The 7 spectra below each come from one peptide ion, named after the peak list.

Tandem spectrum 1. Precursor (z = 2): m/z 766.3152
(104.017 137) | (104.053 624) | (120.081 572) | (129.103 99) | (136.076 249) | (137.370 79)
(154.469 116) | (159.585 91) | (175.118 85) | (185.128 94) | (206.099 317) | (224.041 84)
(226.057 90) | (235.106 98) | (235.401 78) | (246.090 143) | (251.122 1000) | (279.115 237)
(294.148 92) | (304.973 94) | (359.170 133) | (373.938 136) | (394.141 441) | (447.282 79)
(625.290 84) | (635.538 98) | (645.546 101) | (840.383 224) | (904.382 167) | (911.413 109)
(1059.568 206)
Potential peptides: {"MFDYAFDNFSM[Oxidation]K": "high, 90%"}
Labelled peaks:
(104.017 137) [?] | (104.053 624) [immonium M] | (120.081 572) [immonium F] | (129.103 99) [y1-H2O] | (136.076 249) [immonium Y] | (137.370 79) [?]
(154.469 116) [?] | (159.585 91) [?] | (175.118 85) [?] | (185.128 94) [?] | (206.099 317) [?] | (224.041 84) [?]
(226.057 90) [?] | (235.106 98) [int(YA)] | (235.401 78) [?] | (246.090 143) [?] | (251.122 1000) [a2] | (279.115 237) [b2]
(294.148 92) [y2] | (304.973 94) [?] | (359.170 133) [?] | (373.938 136) [?] | (394.141 441) [b3] | (447.282 79) [?]
(625.290 84) [?] | (635.538 98) [?] | (645.546 101) [?] | (840.383 224) [y7-CH4SO] | (904.382 167) [y7] | (911.413 109) [?]
(1059.568 206) [?]

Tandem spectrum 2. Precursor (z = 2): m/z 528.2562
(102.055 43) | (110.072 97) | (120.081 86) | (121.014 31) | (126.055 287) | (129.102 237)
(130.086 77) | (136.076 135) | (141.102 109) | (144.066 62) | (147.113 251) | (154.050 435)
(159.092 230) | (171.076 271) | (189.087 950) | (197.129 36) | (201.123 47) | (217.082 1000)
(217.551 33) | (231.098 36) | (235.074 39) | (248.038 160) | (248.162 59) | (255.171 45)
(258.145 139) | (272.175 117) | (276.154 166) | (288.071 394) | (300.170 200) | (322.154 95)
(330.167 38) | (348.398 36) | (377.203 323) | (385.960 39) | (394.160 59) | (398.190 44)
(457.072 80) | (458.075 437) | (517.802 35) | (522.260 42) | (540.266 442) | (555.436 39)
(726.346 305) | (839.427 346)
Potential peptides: {"SELWYTEK": "very high, 99%"}
Labelled peaks:
(102.055 43) [immonium E] | (110.072 97) [?] | (120.081 86) [?] | (121.014 31) [?] | (126.055 287) [?] | (129.102 237) [y1-H2O]
(130.086 77) [y1-NH3] | (136.076 135) [immonium Y] | (141.102 109) [?] | (144.066 62) [?] | (147.113 251) [y1] | (154.050 435) [?]
(159.092 230) [immonium W] | (171.076 271) [?] | (189.087 950) [a2] | (197.129 36) [?] | (201.123 47) [?] | (217.082 1000) [b2]
(217.551 33) [?] | (231.098 36) [int(TE)] | (235.074 39) [?] | (248.038 160) [?] | (248.162 59) [?] | (255.171 45) [?]
(258.145 139) [y2-H2O] | (272.175 117) [int(LW-CO)] | (276.154 166) [y2] | (288.071 394) [?] | (300.170 200) [int(LW)] | (322.154 95) [?]
(330.167 38) [b3] | (348.398 36) [?] | (377.203 323) [y3] | (385.960 39) [?] | (394.160 59) [int(YTE)] | (398.190 44) [?]
(457.072 80) [?] | (458.075 437) [?] | (517.802 35) [?] | (522.260 42) [y4-H2O] | (540.266 442) [y4] | (555.436 39) [?]
(726.346 305) [y5] | (839.427 346) [y6]

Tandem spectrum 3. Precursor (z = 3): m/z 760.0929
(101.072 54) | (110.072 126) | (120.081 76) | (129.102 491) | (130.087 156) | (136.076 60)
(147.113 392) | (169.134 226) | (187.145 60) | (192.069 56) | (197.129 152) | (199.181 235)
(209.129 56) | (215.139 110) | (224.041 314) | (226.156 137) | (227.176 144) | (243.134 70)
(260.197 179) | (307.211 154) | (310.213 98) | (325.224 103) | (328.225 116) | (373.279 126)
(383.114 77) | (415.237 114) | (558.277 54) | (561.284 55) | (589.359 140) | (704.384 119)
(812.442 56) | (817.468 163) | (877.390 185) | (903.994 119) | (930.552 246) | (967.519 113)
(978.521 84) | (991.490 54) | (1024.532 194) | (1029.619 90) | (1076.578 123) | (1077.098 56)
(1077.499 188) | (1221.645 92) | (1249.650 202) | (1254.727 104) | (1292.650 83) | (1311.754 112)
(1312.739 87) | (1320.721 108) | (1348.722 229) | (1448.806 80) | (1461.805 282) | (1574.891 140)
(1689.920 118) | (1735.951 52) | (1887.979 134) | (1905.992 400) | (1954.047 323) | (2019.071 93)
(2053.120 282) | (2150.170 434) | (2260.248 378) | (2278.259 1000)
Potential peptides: {"KPVFAIC[+71.0371]HGPQVLIDTDLLK": "high, 90%"}
Labelled peaks:
(101.072 54) [immonium Q] | (110.072 126) [immonium H] | (120.081 76) [immonium F] | (129.102 491) [y1-H2O] | (130.087 156) [y1-NH3] | (136.076 60) [?]
(147.113 392) [y1] | (169.134 226) [int(PV-CO)] | (187.145 60) [y3^2] | (192.069 56) [?] | (197.129 152) [int(PV)] | (199.181 235) [int(LI-CO)]
(209.129 56) [b2-NH3] | (215.139 110) [?] | (224.041 314) [?] | (226.156 137) [b2] | (227.176 144) [int(LI)] | (243.134 70) [?]
(260.197 179) [y2] | (307.211 154) [b3-H2O] | (310.213 98) [?] | (325.224 103) [b3] | (328.225 116) [?] | (373.279 126) [y3]
(383.114 77) [?] | (415.237 114) [int(PVFA)] | (558.277 54) [?] | (561.284 55) [?] | (589.359 140) [y5] | (704.384 119) [y6]
(812.442 56) [b7-H2O] | (817.468 163) [y7] | (877.390 185) [?] | (903.994 119) [y16^2] | (930.552 246) [y8] | (967.519 113) [b8]
(978.521 84) [?] | (991.490 54) [?] | (1024.532 194) [b9] | (1029.619 90) [y9] | (1076.578 123) [?] | (1077.098 56) [?]
(1077.499 188) [?] | (1221.645 92) [?] | (1249.650 202) [b11] | (1254.727 104) [y11] | (1292.650 83) [?] | (1311.754 112) [y12]
(1312.739 87) [?] | (1320.721 108) [a12] | (1348.722 229) [b12] | (1448.806 80) [y13] | (1461.805 282) [b13] | (1574.891 140) [b14]
(1689.920 118) [b15] | (1735.951 52) [y15] | (1887.979 134) [b17-H2O] | (1905.992 400) [b17] | (1954.047 323) [y17] | (2019.071 93) [b18]
(2053.120 282) [y18] | (2150.170 434) [y19] | (2260.248 378) [?] | (2278.259 1000) [parent]

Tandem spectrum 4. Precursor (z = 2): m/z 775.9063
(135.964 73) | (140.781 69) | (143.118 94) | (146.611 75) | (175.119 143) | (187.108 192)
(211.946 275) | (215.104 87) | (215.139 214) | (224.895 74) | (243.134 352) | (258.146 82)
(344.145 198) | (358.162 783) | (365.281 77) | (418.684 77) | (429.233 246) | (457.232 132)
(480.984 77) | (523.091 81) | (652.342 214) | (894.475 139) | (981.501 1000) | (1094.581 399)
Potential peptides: {"LEDVISEIYSVGAR": "very high, 99%"}
Labelled peaks:
(135.964 73) [?] | (140.781 69) [?] | (143.118 94) [?] | (146.611 75) [?] | (175.119 143) [y1] | (187.108 192) [int(SV)]
(211.946 275) [?] | (215.104 87) [int(DV)] | (215.139 214) [a2] | (224.895 74) [?] | (243.134 352) [b2] | (258.146 82) [?]
(344.145 198) [int(EDV)] | (358.162 783) [b3] | (365.281 77) [?] | (418.684 77) [?] | (429.233 246) [a4] | (457.232 132) [b4]
(480.984 77) [?] | (523.091 81) [?] | (652.342 214) [y6] | (894.475 139) [y8] | (981.501 1000) [y9] | (1094.581 399) [y10]

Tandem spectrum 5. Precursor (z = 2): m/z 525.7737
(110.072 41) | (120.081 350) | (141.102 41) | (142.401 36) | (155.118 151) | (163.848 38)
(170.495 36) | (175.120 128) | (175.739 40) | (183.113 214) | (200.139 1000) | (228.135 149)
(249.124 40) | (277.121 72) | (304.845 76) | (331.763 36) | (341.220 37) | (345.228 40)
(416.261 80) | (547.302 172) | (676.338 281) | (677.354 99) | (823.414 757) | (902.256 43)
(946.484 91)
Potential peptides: {"NLFEMAGLR": "very high, 99%"}
Labelled peaks:
(110.072 41) [?] | (120.081 350) [immonium F] | (141.102 41) [?] | (142.401 36) [?] | (155.118 151) [?] | (163.848 38) [?]
(170.495 36) [?] | (175.120 128) [y1] | (175.739 40) [?] | (183.113 214) [?] | (200.139 1000) [a2] | (228.135 149) [b2]
(249.124 40) [int(FE-CO)] | (277.121 72) [int(FE)] | (304.845 76) [?] | (331.763 36) [?] | (341.220 37) [?] | (345.228 40) [y3]
(416.261 80) [y4] | (547.302 172) [y5] | (676.338 281) [y6] | (677.354 99) [?] | (823.414 757) [y7] | (902.256 43) [?]
(946.484 91) [?]

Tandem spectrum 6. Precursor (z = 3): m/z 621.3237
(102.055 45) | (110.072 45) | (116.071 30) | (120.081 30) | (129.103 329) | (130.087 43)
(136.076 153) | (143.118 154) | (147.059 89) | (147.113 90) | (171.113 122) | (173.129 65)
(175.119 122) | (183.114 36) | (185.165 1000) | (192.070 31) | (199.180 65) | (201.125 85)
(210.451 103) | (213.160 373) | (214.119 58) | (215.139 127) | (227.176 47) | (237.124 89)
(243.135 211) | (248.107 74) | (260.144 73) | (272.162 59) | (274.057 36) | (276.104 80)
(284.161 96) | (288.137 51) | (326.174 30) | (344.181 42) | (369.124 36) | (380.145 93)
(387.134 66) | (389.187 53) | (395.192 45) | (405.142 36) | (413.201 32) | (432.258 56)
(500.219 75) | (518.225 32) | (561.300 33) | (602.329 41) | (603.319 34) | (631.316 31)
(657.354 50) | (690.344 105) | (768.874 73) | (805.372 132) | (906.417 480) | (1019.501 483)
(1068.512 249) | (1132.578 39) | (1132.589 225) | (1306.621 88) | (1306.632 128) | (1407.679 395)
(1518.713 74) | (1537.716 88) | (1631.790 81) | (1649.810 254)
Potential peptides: {"VIIETC[+71.0371]LLTDEEKER": "high, 90%"}
Labelled peaks:
(102.055 45) [immonium E] | (110.072 45) [?] | (116.071 30) [?] | (120.081 30) [?] | (129.103 329) [?] | (130.087 43) [?]
(136.076 153) [?] | (143.118 154) [?] | (147.059 89) [?] | (147.113 90) [?] | (171.113 122) [?] | (173.129 65) [?]
(175.119 122) [y1] | (183.114 36) [?] | (185.165 1000) [a2] | (192.070 31) [?] | (199.180 65) [int(II-CO)] | (201.125 85) [?]
(210.451 103) [?] | (213.160 373) [b2] | (214.119 58) [?] | (215.139 127) [int(LT)] | (227.176 47) [int(II)] | (237.124 89) [?]
(243.135 211) [int(IE)] | (248.107 74) [int(TC[+71.0371]-CO)] | (260.144 73) [int(C[+71.0371]L-CO)] | (272.162 59) [?] | (274.057 36) [?] | (276.104 80) [int(TC[+71.0371])]
(284.161 96) [?] | (288.137 51) [int(C[+71.0371]L)] | (326.174 30) [int(IET-H2O)] | (344.181 42) [int(IET)] | (369.124 36) [?] | (380.145 93) [?]
(387.134 66) [int(ETC[+71.0371]-H2O)] | (389.187 53) [int(TC[+71.0371]L)] | (395.192 45) [?] | (405.142 36) [int(ETC[+71.0371])] | (413.201 32) [?] | (432.258 56) [y3]
(500.219 75) [?] | (518.225 32) [int(IETC[+71.0371])] | (561.300 33) [y4] | (602.329 41) [?] | (603.319 34) [?] | (631.316 31) [?]
(657.354 50) [?] | (690.344 105) [y5] | (768.874 73) [?] | (805.372 132) [y6] | (906.417 480) [y7] | (1019.501 483) [y8]
(1068.512 249) [?] | (1132.578 39) [?] | (1132.589 225) [y9] | (1306.621 88) [?] | (1306.632 128) [y10] | (1407.679 395) [y11]
(1518.713 74) [y12-H2O] | (1537.716 88) [?] | (1631.790 81) [y13-H2O] | (1649.810 254) [y13]

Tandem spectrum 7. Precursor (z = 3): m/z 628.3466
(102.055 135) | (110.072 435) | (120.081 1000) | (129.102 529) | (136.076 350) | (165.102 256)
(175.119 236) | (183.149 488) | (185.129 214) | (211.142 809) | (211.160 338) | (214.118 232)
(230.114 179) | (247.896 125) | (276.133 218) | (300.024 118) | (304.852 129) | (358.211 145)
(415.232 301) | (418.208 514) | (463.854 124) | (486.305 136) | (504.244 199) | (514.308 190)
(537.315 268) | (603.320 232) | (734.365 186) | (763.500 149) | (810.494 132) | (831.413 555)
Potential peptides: {"LKPGMVLAIEPMVNAGSR": "high, 90%"}
Labelled peaks:
(102.055 135) [immonium E] | (110.072 435) [?] | (120.081 1000) [?] | (129.102 529) [?] | (136.076 350) [?] | (165.102 256) [?]
(175.119 236) [y1] | (183.149 488) [?] | (185.129 214) [?] | (211.142 809) [?] | (211.160 338) [?] | (214.118 232) [?]
(230.114 179) [?] | (247.896 125) [?] | (276.133 218) [?] | (300.024 118) [?] | (304.852 129) [?] | (358.211 145) [?]
(415.232 301) [?] | (418.208 514) [?] | (463.854 124) [?] | (486.305 136) [?] | (504.244 199) [y5] | (514.308 190) [?]
(537.315 268) [?] | (603.320 232) [y6] | (734.365 186) [y7] | (763.500 149) [?] | (810.494 132) [b8] | (831.413 555) [y8]

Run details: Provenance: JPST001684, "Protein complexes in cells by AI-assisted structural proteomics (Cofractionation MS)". The sample was obtained from Bacillus subtilis subsp. subtilis str. 168. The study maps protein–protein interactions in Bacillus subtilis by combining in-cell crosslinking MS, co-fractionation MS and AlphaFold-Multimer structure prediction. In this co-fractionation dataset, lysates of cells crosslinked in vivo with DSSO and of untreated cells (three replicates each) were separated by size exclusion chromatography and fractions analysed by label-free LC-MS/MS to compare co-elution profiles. Digested with trypsin. The peptides were measured on Q Exactive.